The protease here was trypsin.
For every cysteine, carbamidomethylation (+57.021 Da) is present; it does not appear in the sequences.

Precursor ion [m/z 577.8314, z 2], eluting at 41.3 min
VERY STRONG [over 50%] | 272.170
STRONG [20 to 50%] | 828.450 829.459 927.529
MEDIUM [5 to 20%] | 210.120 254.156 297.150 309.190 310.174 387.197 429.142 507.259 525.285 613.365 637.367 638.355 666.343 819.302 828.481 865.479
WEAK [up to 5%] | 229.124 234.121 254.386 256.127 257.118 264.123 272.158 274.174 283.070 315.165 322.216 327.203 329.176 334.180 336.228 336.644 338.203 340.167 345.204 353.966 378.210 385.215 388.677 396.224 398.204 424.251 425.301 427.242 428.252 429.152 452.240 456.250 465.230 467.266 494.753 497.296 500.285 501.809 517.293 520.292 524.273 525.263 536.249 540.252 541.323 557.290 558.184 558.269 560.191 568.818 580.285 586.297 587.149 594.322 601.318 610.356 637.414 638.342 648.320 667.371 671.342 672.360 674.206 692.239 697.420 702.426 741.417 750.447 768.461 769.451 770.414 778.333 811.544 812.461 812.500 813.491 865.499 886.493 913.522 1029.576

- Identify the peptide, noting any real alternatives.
  QVVSQLLDPR - confident, 99%

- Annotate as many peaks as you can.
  {"210.120": "b2-H2O+", "272.170": "y2+", "309.190": "b3-H2O+", "310.174": "b3-NH3+", "315.165": "int. VSQ", "327.203": "b3+", "387.197": "y3+", "396.224": "b4-H2O+", "428.252": "int. VSQL", "500.285": "y4+", "524.273": "b5-H2O+", "525.263": "b5-NH3+", "568.818": "prec-H2O++", "613.365": "y5+", "637.367": "b6-H2O+", "638.355": "b6-NH3+", "741.417": "y6+", "750.447": "b7-H2O+", "768.461": "b7+", "828.450": "y7+", "865.479": "b8-H2O+", "927.529": "y8+"}

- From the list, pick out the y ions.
  y2, y3, y4, y5, y6, y7 and y8.

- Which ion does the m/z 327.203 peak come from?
  The peak at m/z 327.203 belongs to b3+, i.e. the first 3 residues (QVV), charge 1+.

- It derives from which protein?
  Importin-9 (IPO9, Q96P70), residues 745 to 754.